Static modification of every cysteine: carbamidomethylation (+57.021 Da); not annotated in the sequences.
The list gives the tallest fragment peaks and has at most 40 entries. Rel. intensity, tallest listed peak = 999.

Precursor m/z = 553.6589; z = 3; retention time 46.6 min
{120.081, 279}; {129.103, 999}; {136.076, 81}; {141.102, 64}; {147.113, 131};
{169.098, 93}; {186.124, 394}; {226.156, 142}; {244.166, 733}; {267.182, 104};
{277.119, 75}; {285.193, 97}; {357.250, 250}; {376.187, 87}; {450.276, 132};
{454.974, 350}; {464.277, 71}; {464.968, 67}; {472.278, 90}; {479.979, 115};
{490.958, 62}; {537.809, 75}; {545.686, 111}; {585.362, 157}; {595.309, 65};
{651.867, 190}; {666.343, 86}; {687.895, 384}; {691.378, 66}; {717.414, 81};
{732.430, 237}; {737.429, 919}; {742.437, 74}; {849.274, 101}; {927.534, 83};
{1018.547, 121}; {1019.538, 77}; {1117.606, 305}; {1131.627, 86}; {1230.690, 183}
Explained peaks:
- y1, 147.113
- y2, 244.166
- y3, 357.250
- y4, 472.278
- y5, 585.362
- y6, 732.430
- y11++, 687.895
- y12++, 737.429
- b2, 186.124
- b3, 285.193
- b8++, 464.277
- b9++, 537.809
- b11++, 651.867
- y1-H2O, 129.103
- y2-H2O, 226.156
- b2-NH3, 169.098
- b3-H2O, 267.182
- int(FLD), 376.187
- Imm-F, 120.081
Candidate sequences: {"GKVFREPLFLDLPK": 0.99}
Modified residues: none; Molecular formula: C80H127N19O19; Theoretical neutral mass: 1657.9556 Da; Error: -0.4 ppm; Intensity explained: 69%; Cleavages seen: 8 of 13

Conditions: Species sampled: Homo sapiens. The enzyme used for digestion was trypsin. The data were collected using HCD fragmentation.